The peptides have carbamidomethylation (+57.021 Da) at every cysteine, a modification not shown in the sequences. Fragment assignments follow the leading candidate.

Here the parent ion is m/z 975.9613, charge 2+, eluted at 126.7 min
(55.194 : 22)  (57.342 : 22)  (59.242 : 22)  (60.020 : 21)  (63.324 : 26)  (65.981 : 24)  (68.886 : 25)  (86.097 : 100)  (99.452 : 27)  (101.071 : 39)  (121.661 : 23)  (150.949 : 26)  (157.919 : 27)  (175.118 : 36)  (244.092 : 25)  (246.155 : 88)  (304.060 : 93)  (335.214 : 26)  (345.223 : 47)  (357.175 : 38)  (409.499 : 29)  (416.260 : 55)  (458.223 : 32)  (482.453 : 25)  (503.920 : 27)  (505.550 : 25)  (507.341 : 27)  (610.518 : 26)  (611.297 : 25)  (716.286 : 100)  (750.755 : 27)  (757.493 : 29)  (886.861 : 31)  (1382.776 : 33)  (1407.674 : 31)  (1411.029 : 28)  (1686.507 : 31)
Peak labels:
  175.118 y1 +R
  246.155 y2 +A
  345.223 y3 +V
  416.260 y4 +A
  357.175 b3 +LDQ
  458.223 b4 +T
  86.097 L/I immonium
  101.071 Q immonium
Call: LDQTADFLCGPMWAVAR (confidence 0.90)
Formula: C86H131N23O25S2 | Mass error: -2.4 ppm | Taxon: Cryptococcus neoformans | Measured neutral mass: 1949.908 Da | Residues the ladder does not order: L1-Q3, A5-W13

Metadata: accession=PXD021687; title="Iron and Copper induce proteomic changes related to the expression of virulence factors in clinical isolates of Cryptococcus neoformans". Species of origin: Cryptococcus neoformans VNI. The sample: strain: clinical isolate 2807 (VNI); material: cytoplasmic protein extract of yeast cells; medium: minimal medium. Digestion was done with trypsin. Mass spectrometer used: Q Exactive HF.